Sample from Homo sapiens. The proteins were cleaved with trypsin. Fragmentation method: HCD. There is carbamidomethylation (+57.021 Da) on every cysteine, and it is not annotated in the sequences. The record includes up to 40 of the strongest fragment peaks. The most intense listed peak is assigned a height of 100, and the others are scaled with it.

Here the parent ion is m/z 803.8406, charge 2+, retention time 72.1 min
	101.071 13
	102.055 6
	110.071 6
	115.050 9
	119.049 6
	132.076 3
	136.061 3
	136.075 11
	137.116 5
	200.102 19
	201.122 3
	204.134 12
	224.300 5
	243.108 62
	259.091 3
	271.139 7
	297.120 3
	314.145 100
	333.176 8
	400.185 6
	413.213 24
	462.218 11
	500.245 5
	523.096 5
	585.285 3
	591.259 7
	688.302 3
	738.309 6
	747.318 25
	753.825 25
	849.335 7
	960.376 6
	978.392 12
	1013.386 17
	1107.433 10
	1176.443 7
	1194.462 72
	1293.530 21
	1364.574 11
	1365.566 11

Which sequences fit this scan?
[+43.0058]-AQAVSEEEEEEEGK, confident

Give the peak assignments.
314.145 b3 | 1194.462 y10 | 243.108 b2 | 413.213 b4 | 1293.530 y11 | 200.102 internal QA | 101.071 Imm-Q | 978.392 y8 | 204.134 y2 | 1364.574 y12 | 462.218 y4 | 1107.433 y9 | 115.050 b1 | 333.176 y3 | 1176.443 y10-18 | 591.259 y5 | 738.309 y13-17^2 | 102.055 Imm-E | 960.376 y8-18 | 500.245 b5 | 259.091 internal EE | 297.120 b3-17

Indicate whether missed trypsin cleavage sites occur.
The peptide contains none.

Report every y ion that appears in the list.
y2, y3, y4, y5, y8, y9, y10, y11 and y12.

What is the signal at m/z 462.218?
m/z 462.218 = y4; the last 4 residues (EEGK), charge 1+.

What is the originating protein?
ATP-dependent RNA helicase DDX24 (DDX24, Q9GZR7), residues 78 to 91.